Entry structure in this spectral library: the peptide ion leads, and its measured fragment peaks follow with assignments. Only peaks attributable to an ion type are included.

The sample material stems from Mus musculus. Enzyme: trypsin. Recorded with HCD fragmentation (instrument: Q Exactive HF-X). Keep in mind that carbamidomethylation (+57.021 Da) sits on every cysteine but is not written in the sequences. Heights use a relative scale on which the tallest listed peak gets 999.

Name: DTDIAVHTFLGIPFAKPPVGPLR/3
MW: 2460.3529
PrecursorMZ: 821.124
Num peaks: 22
110.0716 70 immonium H
175.1194 72 y1
316.1669 162 PFA internal
332.1092 135 b3
368.2297 280 y7++
444.2617 167 PFAK internal
445.1923 64 b4
516.2295 113 b5
589.8569 354 y11++
638.4011 102 y6
735.4522 999 y7
815.4583 81 prec-NH3+++
855.5090 65 y16++
863.5499 104 y8
924.0410 156 y17++
934.5906 82 y9
1009.0930 77 y19++
1113.5604 64 b10
1152.5603 94 b11-H2O
1170.5782 202 b11
1178.7053 277 y11
1283.6667 272 b12
Match probability: 0.99

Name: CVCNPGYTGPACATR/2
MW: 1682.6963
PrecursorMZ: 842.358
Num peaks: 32
133.0433 216 a1
141.1021 25 PA-CO internal
169.0976 50 PA internal
175.1192 62 y1
232.1116 513 a2
247.0854 69 CN-CO internal
260.1066 415 b2
275.0808 162 CN internal
276.1661 55 y2
329.1287 44 PAC internal
347.2046 66 y3
392.1417 41 a3
419.1937 22 PGYT internal
420.1371 286 b3
506.1869 55 a4
507.2340 57 y4
517.1533 46 b4-NH3
534.1790 154 b4
575.7690 202 y11++
614.2076 38 b5-NH3
632.7853 21 y12++
671.2258 69 b6-NH3
675.3264 144 y6
704.2996 34 y13-NH3++
732.3467 324 y7
833.3923 473 y8
851.3161 30 b7
996.4529 148 y9
1053.4847 155 y10
1150.5311 999 y11
1264.5798 198 y12
1424.6134 151 y13
Match probability: 0.99